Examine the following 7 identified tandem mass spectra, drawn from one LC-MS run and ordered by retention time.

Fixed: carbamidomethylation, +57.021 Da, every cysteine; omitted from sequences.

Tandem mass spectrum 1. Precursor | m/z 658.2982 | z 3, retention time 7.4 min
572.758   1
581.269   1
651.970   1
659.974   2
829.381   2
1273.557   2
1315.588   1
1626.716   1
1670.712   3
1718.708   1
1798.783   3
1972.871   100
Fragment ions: y5 at 581.269 | y9^2 at 572.758 | y10 +E at 1273.557 | b8 at 829.381 | b14 at 1670.712 | b16 +AG at 1798.783 | y13-17 at 1626.716
Leading candidate: SGGQVRDEYREDYDAGR
ID confidence: 0.90
Mods: none
Cleavages seen: 5 of 16
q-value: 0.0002
Source protein: Nuclear cap-binding protein subunit 2 (Ncbp2, Q9CQ49)

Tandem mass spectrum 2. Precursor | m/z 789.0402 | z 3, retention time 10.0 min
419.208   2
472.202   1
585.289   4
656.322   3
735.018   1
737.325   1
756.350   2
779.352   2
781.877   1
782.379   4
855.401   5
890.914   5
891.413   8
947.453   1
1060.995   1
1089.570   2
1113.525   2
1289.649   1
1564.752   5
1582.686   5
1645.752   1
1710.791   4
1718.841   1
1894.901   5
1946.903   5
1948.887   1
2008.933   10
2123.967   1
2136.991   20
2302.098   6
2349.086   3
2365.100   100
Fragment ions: y3 +PM(ox)R at 419.208 | y9 at 1089.570 | y11 +AE at 1289.649 | y14^2 +GTD at 781.877 | y15^2 +M(ox) at 855.401 | y16^2 +A at 890.914 | y17^2 +L at 947.453 | y18 +D at 2008.933 | y19 +Q at 2136.991 | b4 at 472.202 | b5 +L at 585.289 | b6 +A at 656.322 | b18 at 1946.903 | prec at 2365.100 | y16^2 13C at 891.413
Leading candidate: VEQDLAM(ox)GTDAEGEKIKDPM(ox)R
ID confidence: 0.90
Mods: oxidation on M7 and oxidation on M20
Cleavages seen: 9 of 20
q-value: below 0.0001
Source protein: Syntaxin-binding protein 1 (Stxbp1, O08599)

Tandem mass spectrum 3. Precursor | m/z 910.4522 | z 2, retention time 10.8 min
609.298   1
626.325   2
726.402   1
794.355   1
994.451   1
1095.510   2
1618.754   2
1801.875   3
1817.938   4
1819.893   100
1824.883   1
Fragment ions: y6 at 794.355 | y8 +SL at 994.451 | y9 +T at 1095.510 | b6 at 626.325 | y14-17 at 1618.754 | b6-17 at 609.298 | prec at 1819.893
Leading candidate: LAQQNAVTSLSEDCKR
ID confidence: 0.90
Mods: only the fixed ones
Cleavages seen: 4 of 15
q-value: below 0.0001
Source protein: Protein-tyrosine kinase 2-beta (Ptk2b, Q9QVP9)

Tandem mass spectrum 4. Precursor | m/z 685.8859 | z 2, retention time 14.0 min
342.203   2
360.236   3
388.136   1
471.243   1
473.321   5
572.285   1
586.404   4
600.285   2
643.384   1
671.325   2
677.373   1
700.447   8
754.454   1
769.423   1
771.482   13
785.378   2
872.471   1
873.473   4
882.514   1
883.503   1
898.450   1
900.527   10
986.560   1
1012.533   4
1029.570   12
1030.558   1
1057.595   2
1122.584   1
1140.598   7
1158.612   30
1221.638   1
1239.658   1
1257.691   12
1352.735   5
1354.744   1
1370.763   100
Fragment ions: y3 +GRK at 360.236 | y4 +L at 473.321 | y5 +I at 586.404 | y6 +N at 700.447 | y7 +A at 771.482 | y8 +E at 900.527 | y9 +E at 1029.570 | y10 +E at 1158.612 | y11 +V at 1257.691 | b3 +LVE at 342.203 | b4 +E at 471.243 | b5 +E at 600.285 | b6 +A at 671.325 | b8 +NI at 898.450 | y7-17 at 754.454 | y8-18 at 882.514 | y8-17 at 883.503 | y10-18 at 1140.598 | prec-17^2 at 677.373 | prec at 1370.763 | internal-EEE at 388.136
Leading candidate: LVEEEANILGRK
ID confidence: 0.99
Mods: none
Cleavages seen: 9 of 11
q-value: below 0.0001
Source protein: Microtubule cross-linking factor 3 (Mtcl3, Q6NZL0)

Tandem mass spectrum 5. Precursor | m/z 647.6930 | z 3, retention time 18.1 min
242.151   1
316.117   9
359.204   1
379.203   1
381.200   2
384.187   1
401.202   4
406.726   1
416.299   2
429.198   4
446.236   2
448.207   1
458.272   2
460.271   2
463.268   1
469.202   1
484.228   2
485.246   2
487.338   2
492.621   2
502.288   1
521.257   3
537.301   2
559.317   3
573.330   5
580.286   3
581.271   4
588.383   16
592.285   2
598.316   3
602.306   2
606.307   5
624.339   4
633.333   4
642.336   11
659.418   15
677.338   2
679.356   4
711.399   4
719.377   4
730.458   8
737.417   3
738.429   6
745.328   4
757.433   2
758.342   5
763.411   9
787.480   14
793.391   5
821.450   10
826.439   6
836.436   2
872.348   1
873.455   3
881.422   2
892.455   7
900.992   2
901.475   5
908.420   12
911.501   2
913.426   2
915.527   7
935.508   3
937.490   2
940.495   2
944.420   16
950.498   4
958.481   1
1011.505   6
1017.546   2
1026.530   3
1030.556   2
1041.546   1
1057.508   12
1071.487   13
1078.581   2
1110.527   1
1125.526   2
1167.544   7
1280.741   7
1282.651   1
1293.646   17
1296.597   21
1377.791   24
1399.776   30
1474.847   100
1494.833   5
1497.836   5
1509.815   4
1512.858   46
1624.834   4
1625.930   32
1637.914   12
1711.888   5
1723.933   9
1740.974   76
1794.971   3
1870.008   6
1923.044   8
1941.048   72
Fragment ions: y3 +LRK at 416.299 | y4 +A at 487.338 | y5 +T at 588.383 | y6 +A at 659.418 | y7 +A at 730.458 | y8 +G at 787.480 | y9 +Q at 915.527 | y9^2 at 458.272 | y10 +D at 1030.556 | y13 +NRV at 1399.776 | y14 +L at 1512.858 | y15 +L at 1625.930 | y16 +D at 1740.974 | y17 +E at 1870.008 | y17^2 at 935.508 | b3 +AED at 316.117 | b4 +L at 429.198 | b8 at 911.501 | b9 +D at 1026.530 | b11^2 +QG at 606.307 | b12 +A at 1282.651 | b13^2 +A at 677.338 | b17 at 1794.971 | y14-18 at 1494.833 | y16-17 at 1723.933 | a4 at 401.202 | prec at 1941.048 | internal-NRVD at 485.246
Leading candidate: AEDLLNRVDQGAATALRK
ID confidence: 0.99
Mods: none
Cleavages seen: 14 of 17
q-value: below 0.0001
Source protein: Golgin subfamily A member 5 (Golga5, Q9QYE6)

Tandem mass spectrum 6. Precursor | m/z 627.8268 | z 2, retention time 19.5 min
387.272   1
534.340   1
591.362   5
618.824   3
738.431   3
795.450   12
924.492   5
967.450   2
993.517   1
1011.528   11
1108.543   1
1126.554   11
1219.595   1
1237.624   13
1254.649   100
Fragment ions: y3 +VLR at 387.272 | y4 +F at 534.340 | y5 +G at 591.362 | y6 +F at 738.431 | y7 +G at 795.450 | y8 +E at 924.492 | y9 +S at 1011.528 | y10 +D at 1126.554 | b9 at 967.450 | y9-18 at 993.517 | y10-18 at 1108.543 | prec-18^2 at 618.824 | prec at 1254.649
Leading candidate: KDSEGFGFVLR
ID confidence: 0.99
Mods: none
Cleavages seen: 9 of 10
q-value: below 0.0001
Source protein: SH3 and multiple ankyrin repeat domains protein 1 (Shank1, D3YZU1)

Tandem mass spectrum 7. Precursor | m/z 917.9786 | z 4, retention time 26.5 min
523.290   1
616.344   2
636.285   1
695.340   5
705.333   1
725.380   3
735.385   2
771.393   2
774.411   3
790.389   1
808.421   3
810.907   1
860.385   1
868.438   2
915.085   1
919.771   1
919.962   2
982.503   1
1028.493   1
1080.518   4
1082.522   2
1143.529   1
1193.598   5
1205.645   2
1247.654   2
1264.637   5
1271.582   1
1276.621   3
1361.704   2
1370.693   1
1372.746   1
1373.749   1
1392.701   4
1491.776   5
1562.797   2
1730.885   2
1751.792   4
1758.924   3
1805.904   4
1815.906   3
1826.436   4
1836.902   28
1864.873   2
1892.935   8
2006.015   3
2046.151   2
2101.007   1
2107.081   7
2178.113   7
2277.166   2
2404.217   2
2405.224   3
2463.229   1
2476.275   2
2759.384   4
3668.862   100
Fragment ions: y6 at 695.340 | y7 +I at 808.421 | y11 at 1205.645 | y15^2 at 810.907 | y17 +AN at 1805.904 | y18 +S at 1892.935 | y19 +I at 2006.015 | y20 +T at 2107.081 | y21 +A at 2178.113 | y22 +V at 2277.166 | y23 +Q at 2405.224 | y24 +A at 2476.275 | b5 at 523.290 | b7 +TT at 725.380 | b10 +PEE at 1080.518 | b11 +I at 1193.598 | b12 +A at 1264.637 | b13 +Q at 1392.701 | b14 +V at 1491.776 | b15 +A at 1562.797 | b17-18 at 1758.924 | prec at 3668.862
Leading candidate: (pyro)-QSKPVTTPEEIAQVATISANGDKDIGNIISDAM(ox)KK
ID confidence: 0.90
Mods: cyclisation to pyroglutamate on the N-terminus and oxidation on M33
Cleavages seen: 15 of 34
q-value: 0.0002
Source protein: 60 kDa heat shock protein, mitochondrial (Hspd1, P63038)

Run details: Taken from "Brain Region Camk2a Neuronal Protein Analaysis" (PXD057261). Sampled organism(s): Mus musculus. Sample details: extract: BONCAT-labelled protein enrichment (DBCO beads). Proteins were subjected to digestion with trypsin. Recorded on timsTOF Pro.